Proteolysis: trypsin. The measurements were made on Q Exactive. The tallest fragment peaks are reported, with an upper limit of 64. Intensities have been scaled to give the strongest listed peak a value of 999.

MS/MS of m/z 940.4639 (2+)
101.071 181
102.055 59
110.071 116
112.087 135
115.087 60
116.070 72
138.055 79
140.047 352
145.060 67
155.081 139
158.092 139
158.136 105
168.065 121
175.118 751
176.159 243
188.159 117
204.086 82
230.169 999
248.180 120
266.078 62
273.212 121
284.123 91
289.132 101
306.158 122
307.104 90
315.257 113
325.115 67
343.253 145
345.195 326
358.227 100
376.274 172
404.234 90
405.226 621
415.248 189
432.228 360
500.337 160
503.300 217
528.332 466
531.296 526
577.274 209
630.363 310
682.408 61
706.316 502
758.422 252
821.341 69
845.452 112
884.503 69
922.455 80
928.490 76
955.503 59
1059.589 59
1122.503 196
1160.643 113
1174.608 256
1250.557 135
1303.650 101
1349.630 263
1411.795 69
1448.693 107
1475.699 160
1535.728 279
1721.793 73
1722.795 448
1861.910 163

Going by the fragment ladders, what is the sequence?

The neutral mass calculated from the precursor m/z 940.4639 and charge 2+ is 1878.913 Da.

From a start of water plus a proton (19.018), the y ions read from the C-terminal end:
y1 175.118: +156.100 = R
y2 306.158: +131.040 = M
y3 405.226: +99.068 = V
y5 577.274: +172.048 = a gap (could be D + G, in either order)
y6 706.316: +129.042 = E
y7 821.341: +115.025 = D
y 1122.503: +301.162 = a gap, not read here
y 1250.557: +128.054 = Q
y 1349.630: +99.073 = V
y 1448.693: +99.063 = V
y 1535.728: +87.035 = S
Mass difference, last y ion to MH+: 344.19 = D with the terminal +229.16

From the N-terminus, the b series, with one proton (1.007) as its origin:
b1 345.195: +344.188 = D with the terminal +229.16
b2 432.228: +87.033 = S
b3 531.296: +99.068 = V
b4 630.363: +99.067 = V
b5 758.422: +128.059 = Q
b6 845.452: +87.030 = S
b8 1059.589: +214.137 = a gap (could be L/I + T, in either order)
b9 1174.608: +115.019 = D
b10 1303.650: +129.042 = E
b12 1475.699: +172.049 = a gap (could be D + G, in either order)
The whole peptide (MH+ - H2O) lies 386.21 above the last b ion, matching a gap, not read here

Partial sequence: (tmt)-DSVVQS<214.137>DE<172.049>VMR.

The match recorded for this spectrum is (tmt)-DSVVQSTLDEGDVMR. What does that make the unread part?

Gap 214.137 -> TL (214.132)
Gap 172.049 -> GD (172.048)
The whole peptide comes to 1878.920 Da, against 1878.913 measured.

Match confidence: 99%
Ion assignments: [(101.071, "Imm-Q"), (102.055, "Imm-E"), (112.087, "Imm-R-NH3"), (158.092, "y(1)-NH3"), (175.118, "y(1)"), (230.169, "cleaved tag"), (289.132, "y(2)-NH3"), (306.158, "y(2)"), (345.195, "b(1)"), (404.234, "a(2)"), (405.226, "y(3)"), (432.228, "b(2)"), (503.300, "a(3)"), (531.296, "b(3)"), (577.274, "y(5)"), (630.363, "b(4)"), (706.316, "y(6)"), (758.422, "b(5)"), (821.341, "y(7)"), (845.452, "b(6)"), (928.490, "b(7)-H2O"), (1059.589, "b(8)"), (1122.503, "y(10)"), (1174.608, "b(9)"), (1250.557, "y(11)"), (1303.650, "b(10)"), (1349.630, "y(12)"), (1448.693, "y(13)"), (1475.699, "b(12)"), (1535.728, "y(14)")]